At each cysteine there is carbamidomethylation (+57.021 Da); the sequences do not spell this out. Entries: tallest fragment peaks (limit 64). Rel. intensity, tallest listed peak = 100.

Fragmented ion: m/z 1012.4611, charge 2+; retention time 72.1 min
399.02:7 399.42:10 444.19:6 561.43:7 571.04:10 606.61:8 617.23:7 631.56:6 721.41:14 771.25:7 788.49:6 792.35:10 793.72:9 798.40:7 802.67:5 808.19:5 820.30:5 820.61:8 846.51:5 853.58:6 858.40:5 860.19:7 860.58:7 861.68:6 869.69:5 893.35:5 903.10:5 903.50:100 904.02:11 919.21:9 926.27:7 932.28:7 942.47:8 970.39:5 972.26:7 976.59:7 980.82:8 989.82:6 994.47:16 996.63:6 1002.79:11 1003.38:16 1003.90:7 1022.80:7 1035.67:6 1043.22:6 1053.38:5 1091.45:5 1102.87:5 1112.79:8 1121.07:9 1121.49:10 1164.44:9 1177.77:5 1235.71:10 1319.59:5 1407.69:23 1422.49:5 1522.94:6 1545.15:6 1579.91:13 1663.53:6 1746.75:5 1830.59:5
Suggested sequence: FAPEGDGDAESQVCTVTIK (firm, 99%)
PTMs: only the fixed ones
Monoisotopic mass: 2022.9204 Da
Cleavages seen: 10 of 18
Precursor neutral mass: 2022.908 Da
Stretches of unproven order: F1-A2, P3-E4, G7-D8, S11-Q12, T15-K19
What each peak is: y5 at 561.43 | y6 at 721.41 | y7 at 820.61 | y9 at 1035.67 | y10 at 1164.44 | y11 at 1235.71 | y13 at 1407.69 | y14 at 1522.94 | y15 at 1579.91 | y17²⁺ at 903.50 | b6 at 617.23 | b9 at 860.19 | b8-H2O at 771.25 | b17-H2O at 1746.75 | precursor-H2O²⁺ at 1003.38

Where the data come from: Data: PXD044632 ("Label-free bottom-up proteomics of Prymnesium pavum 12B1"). Organism of origin: Prymnesium parvum. Bottom-up label-free proteomics of the haptophyte alga Prymnesium parvum strain 12B1, aimed at finding tryptic peptides that confirm expression of the putative giant PKZILLA polyketide synthase proteins. One cell pellet was digested and injected three times as technical replicates. Recorded for this sample: strain: 12B1; material: lyophilized cell pellet; extract: tryptic peptides (urea/SDS lysate). The proteins underwent trypsin digestion. Fragmentation by CID; spectra measured on Orbitrap Fusion. MS2 resolution: low (0.5 m/z tolerance).